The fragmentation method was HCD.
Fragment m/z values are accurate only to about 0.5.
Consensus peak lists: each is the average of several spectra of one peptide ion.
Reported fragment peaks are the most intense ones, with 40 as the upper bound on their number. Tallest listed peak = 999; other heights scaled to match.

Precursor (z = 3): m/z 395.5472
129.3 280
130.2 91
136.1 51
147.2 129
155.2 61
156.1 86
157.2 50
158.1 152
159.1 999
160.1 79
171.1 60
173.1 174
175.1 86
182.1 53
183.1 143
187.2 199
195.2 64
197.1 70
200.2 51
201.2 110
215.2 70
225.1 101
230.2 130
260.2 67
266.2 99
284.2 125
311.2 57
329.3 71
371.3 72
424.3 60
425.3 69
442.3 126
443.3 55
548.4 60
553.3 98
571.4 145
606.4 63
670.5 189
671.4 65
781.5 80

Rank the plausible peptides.
SVVTQVEASHK
Certainty: confident, 99%
Runners-up: none

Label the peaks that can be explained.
{"y1": 147.2, "y2": 284.2, "y3": 371.3, "y4": 442.3, "y5": 571.4, "y6": 670.5, "b2": 187.2, "y2-H2O": 266.2, "y4-H2O": 424.3, "y4-NH3": 425.3, "y5-H2O": 553.3, "y7-NH3": 781.5, "a2": 159.1, "y6 13C": 671.4}

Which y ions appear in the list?
y1, y2, y3, y4, y5 and y6.

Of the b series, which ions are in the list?
b2.

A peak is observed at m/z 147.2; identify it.
The peak at m/z 147.2 comes from y1, that is, the last residue (K), charge 1+.